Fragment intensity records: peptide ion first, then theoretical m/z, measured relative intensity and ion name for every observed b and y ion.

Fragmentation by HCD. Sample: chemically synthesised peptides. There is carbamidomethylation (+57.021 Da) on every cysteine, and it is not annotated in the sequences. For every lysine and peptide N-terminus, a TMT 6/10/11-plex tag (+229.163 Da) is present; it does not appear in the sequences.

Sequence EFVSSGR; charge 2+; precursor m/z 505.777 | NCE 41
175.119	40	y1
232.140	3	y2
319.172	3	y3
359.213	42	b1
406.204	16	y4
505.273	11	y5
506.281	100	b2
605.350	35	b3
652.341	34	y6
692.382	21	b4
779.414	4	b5

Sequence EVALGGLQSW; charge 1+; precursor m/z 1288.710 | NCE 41
205.097	3	y1
292.129	1	y2
359.213	100	b1
458.281	82	b2
529.318	74	b3
642.402	19	b4
699.424	23	b5
756.445	23	b6
869.529	3	b7

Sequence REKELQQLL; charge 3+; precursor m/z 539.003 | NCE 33
132.102	22	y1
193.639	4	b1 2+
245.186	24	y2
258.161	4	b2 2+
373.245	6	y3
386.271	2	b1
436.790	4	b3 2+
501.303	93	y4
515.314	6	b2
557.853	13	b5 2+
614.387	4	y5
621.882	43	b6 2+
685.911	100	b7 2+
742.453	17	b8 2+

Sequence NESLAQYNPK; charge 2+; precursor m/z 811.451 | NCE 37
344.213	19	b1
376.276	19	y1
473.256	28	b2
473.328	100	y2
560.288	39	b3
587.371	17	y3
673.372	34	b4
744.409	34	b5
750.435	13	y4
872.468	39	b6
878.493	6	y5
949.530	10	y6
1035.531	14	b7
1062.615	3	y7
1149.574	22	b8
1278.689	2	y9

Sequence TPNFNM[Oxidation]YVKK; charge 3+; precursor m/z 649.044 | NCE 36
331.218	100	b1
367.270	11	y2 2+
376.276	31	y1
416.805	11	y3 2+
498.336	20	y4 2+
542.314	17	b3
571.854	4	y5 2+
628.875	3	y6 2+
689.382	13	b4
702.410	4	y7 2+
733.534	23	y2
759.431	4	y8 2+
785.429	6	b9 2+
803.425	15	b5
807.958	35	y9 2+
832.602	14	y3
950.460	3	b6
1212.592	1	b8
1569.850	6	b9

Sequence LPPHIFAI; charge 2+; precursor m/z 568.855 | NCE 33
132.102	2	y1
203.139	3	y2
337.713	100	b4 2+
343.254	17	b1
350.207	2	y3
394.255	42	b5 2+
440.307	7	b2
467.789	19	b6 2+
503.308	14	b7 2+
537.360	6	b3
674.419	19	b4
787.503	3	b5
794.456	2	y7

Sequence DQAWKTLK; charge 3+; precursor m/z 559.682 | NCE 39
345.197	100	b1
376.276	81	y1
473.256	48	b2
474.336	24	y4 2+
489.360	33	y2
544.293	70	b3
567.376	53	y5 2+
590.407	66	y3
594.843	35	b6 2+
602.895	42	y6 2+
651.385	26	b7 2+
666.924	75	y7 2+
730.372	23	b4
947.665	6	y4

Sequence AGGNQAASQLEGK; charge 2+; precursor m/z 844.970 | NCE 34
301.207	40	b1
358.229	13	b2
376.276	20	y1
415.250	13	b3
433.297	100	y2
529.293	20	b4
562.340	33	y3
657.352	27	b5
675.424	27	y4
728.389	33	b6
799.426	27	b7
803.482	13	y5
886.458	13	b8
890.514	27	y6
961.552	20	y7
1014.517	13	b9
1032.589	13	y8
1127.601	7	b10
1256.643	13	b11

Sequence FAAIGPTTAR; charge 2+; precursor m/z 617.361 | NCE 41
175.119	57	y1
246.156	11	y2
347.204	4	y3
358.208	1	y7 2+
377.239	40	b1
448.276	49	b2
519.313	100	b3
545.304	11	y5
602.326	30	y6
632.397	51	b4
689.418	67	b5
715.410	13	y7
786.447	22	y8
857.484	39	y9
887.519	8	b7
988.567	2	b8

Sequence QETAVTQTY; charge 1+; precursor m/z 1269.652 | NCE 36
182.081	2	y1
283.129	1	y2
358.229	34	b1
487.271	53	b2
588.319	72	b3
659.356	100	b4
758.425	45	b5
859.472	14	b6
987.531	8	b7
1088.578	2	b8

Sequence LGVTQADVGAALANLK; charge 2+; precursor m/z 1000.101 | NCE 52
343.254	65	b1
376.276	24	y1
400.276	100	b2
489.360	6	y2
499.344	36	b3
600.392	12	b4
603.403	2	y3
674.440	2	y4
728.450	9	b5
799.488	3	b6
914.514	15	b7
1013.583	1	b8
1070.604	2	b9

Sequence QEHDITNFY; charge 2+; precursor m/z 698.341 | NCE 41
182.081	3	y1
329.150	3	y2
358.229	15	b1
370.182	100	b4 2+
426.724	3	b5 2+
487.271	49	b2
624.330	12	b3
739.357	42	b4
852.441	2	b5

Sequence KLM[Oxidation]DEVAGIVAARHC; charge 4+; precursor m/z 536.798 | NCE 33
179.048	17	y1
272.126	1	y4 2+
294.218	2	b1 2+
307.645	9	y5 2+
316.107	2	y2
357.179	20	y6 2+
413.721	1	y7 2+
424.277	2	b3 2+
442.232	3	y8 2+
472.209	3	y3
481.791	10	b4 2+
543.246	17	y4
546.312	22	b5 2+
595.846	18	b6 2+
610.362	5	b13 3+
614.283	53	y5
631.365	13	b7 2+
659.876	100	b8 2+
713.351	30	y6
716.418	27	b9 2+
765.952	3	b10 2+
826.435	2	y7
883.457	6	y8